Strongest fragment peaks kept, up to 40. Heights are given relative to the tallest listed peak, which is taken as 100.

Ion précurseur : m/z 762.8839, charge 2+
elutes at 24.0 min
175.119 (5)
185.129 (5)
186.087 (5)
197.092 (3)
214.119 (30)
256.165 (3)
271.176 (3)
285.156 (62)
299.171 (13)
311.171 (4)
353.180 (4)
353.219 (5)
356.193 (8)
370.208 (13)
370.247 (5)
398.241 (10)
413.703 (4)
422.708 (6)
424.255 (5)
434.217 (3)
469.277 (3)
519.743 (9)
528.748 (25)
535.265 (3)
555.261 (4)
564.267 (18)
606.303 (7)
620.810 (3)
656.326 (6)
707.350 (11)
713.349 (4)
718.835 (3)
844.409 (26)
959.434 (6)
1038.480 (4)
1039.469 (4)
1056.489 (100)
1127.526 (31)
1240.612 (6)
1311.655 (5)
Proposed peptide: VNALAPDHTATAGMR (99%)
PTMs: none
Formula: C63H105N21O21S
Theoretical neutral mass: 1523.7515 Da
Backbone bonds with an ion: 12 of 14
Source protein: Short-chain dehydrogenase (FRAAL5011, Q0RFU0)
Location: 191-205
Precursor neutral mass: 1523.753 Da
Residues the ladder does not order: A12-M14
What each peak is: 175.119: y1, 434.217: y4, 535.265: y5, 606.303: y6, 707.350: y7, 844.409: y8, 422.708: y8(2+), 959.434: y9, 1056.489: y10, 528.748: y10(2+), 1127.526: y11, 564.267: y11(2+), 1240.612: y12, 620.810: y12(2+), 1311.655: y13, 656.326: y13(2+), 713.349: y14(2+), 214.119: b2, 285.156: b3, 398.241: b4, 469.277: b5, 413.703: y8-18(2+), 1038.480: y10-18, 1039.469: y10-17, 519.743: y10-18(2+), 555.261: y11-18(2+), 197.092: b2-17, 370.247: a4, 185.129: int. AL, 186.087: int. NA, 256.165: int. ALA, 299.171: int. NAL, 353.219: int. ALAP, 370.208: int. NALA

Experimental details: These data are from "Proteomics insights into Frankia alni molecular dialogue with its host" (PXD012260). Source species: Frankia alni ACN14a. Conditions of this sample: strain: ACN14a. Protease for the digest: trypsin. The data come from Q Exactive.